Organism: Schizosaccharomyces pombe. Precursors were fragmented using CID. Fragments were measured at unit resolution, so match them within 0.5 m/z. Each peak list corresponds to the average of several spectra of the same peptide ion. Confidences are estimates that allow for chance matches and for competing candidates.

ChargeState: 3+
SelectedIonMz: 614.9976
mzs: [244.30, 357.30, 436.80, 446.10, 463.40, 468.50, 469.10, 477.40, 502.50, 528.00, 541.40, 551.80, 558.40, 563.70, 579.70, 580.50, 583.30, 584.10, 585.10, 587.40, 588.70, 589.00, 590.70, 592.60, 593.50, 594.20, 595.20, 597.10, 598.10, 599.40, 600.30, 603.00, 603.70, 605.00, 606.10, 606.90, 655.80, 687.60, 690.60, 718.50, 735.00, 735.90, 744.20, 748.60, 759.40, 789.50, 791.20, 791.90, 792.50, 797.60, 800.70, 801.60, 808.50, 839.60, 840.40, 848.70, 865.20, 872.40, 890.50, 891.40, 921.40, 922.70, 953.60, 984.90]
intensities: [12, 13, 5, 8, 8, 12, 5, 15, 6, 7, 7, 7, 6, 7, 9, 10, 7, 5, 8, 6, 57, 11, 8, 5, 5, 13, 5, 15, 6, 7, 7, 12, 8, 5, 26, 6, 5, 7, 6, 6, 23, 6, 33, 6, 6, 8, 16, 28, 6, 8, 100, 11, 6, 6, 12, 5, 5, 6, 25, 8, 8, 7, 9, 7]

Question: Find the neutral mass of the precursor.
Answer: 1841.971 Da = 3 × (m/z − 1.00728).

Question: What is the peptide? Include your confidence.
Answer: GDFHIGNVITAM[+15.9949]TILPK
Match probability: 99%
Competing matches: none in contention

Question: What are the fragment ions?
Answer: 244.30 is y2 | 357.30 is y3 | 446.10 is y8++ | 468.50 is b9-H2O++ | 477.40 is b9++ | 502.50 is y9++ | 528.00 is b10++ | 718.50 is y6 | 735.00 is b14-H2O++ | 744.20 is b14++ | 789.50 is y7 | 791.90 is b15-NH3++ or b15-H2O++ | 800.70 is b15++ | 840.40 is b8 | 890.50 is y8 | 891.40 is y8 isotope | 953.60 is b9

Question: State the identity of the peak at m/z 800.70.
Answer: m/z 800.70 represents b15++, namely the first 15 residues (GDFHIGNVITAMTIL), charge 2+.

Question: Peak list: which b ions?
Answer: b8, b9, b10, b14 and b15.